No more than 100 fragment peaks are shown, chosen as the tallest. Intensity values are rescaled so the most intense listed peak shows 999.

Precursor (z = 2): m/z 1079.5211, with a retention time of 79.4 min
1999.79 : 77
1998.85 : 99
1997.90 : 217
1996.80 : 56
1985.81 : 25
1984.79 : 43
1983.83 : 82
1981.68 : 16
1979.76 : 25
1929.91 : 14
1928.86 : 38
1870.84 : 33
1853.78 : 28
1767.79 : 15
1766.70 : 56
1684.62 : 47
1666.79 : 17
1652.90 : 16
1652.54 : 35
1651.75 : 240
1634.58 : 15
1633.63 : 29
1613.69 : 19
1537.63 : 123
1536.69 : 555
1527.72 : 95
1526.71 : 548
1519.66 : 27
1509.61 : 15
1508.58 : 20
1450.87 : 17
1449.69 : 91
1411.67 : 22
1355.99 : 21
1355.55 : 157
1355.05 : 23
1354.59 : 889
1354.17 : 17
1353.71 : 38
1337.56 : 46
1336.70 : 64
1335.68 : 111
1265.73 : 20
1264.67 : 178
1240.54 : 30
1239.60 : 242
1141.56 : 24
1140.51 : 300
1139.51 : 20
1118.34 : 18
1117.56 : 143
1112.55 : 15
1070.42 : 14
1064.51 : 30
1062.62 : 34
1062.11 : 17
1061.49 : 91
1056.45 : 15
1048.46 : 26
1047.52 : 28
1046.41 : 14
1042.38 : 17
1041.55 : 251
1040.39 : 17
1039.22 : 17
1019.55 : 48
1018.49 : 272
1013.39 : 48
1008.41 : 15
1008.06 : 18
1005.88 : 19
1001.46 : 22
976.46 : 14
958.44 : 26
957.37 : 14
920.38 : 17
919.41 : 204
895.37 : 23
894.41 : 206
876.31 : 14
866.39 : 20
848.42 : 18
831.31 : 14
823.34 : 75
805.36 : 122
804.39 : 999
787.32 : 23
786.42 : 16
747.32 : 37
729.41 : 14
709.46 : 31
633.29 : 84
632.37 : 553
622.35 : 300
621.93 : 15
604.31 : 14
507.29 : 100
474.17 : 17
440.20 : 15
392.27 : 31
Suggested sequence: [+304.2071]-SDDSNAFVVDGDSAWLR
Conf.: near certain
Molecular formula: C87[13C]7H141N23[15N]2O33
Theoretical neutral mass: 2157.0299 Da
Mass error: -1.1 ppm
Matched intensity: 80%
Bonds covered: 16 of 16
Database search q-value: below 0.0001
Labelled peaks: 632.37 -> y5 | 747.32 -> y6 | 804.39 -> y7 | 919.41 -> y8 | 1018.49 -> y9 | 1117.56 -> y10 | 1264.67 -> y11 | 1335.68 -> y12 | 1449.69 -> y13 | 1536.69 -> y14 | 1651.75 -> y15 | 1766.70 -> y16 | 392.27 -> b1 | 507.29 -> b2 | 622.35 -> b3 | 709.46 -> b4 | 823.34 -> b5 | 894.41 -> b6 | 1041.55 -> b7 | 1140.51 -> b8 | 1239.60 -> b9 | 1354.59 -> b10 | 1411.67 -> b11 | 1526.71 -> b12 | 1613.69 -> b13 | 1684.62 -> b14 | 1870.84 -> b15 | 1983.83 -> b16 | 787.32 -> y7-NH3 | 1001.46 -> y9-NH3 | 1519.66 -> y14-NH3 | 1666.79 -> b14-H2O | 1853.78 -> b15-NH3 | 866.39 -> a6 | 1013.39 -> a7 | 633.29 -> y5 M+1 | 895.37 -> b6 M+1 | 920.38 -> y8 M+1 | 1019.55 -> y9 M+1 | 1042.38 -> b7 M+1 | 1141.56 -> b8 M+1 | 1240.54 -> b9 M+1 | 1265.73 -> y11 M+1 | 1450.87 -> y13 M+1 | 1527.72 -> b12 M+1 | 1537.63 -> y14 M+1 | 1767.79 -> y16 M+1 | 1984.79 -> b16 M+1

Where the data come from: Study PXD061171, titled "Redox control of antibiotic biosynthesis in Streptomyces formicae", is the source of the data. organism=Streptomyces formicae. Experimental condition: material: whole-cell biomass; medium: SFM agar; time: 5 days growth. Enzyme used for proteolysis: trypsin. MS instrument: Orbitrap Eclipse | fragmentation: CID. Fragment m/z values are accurate only to about 0.5.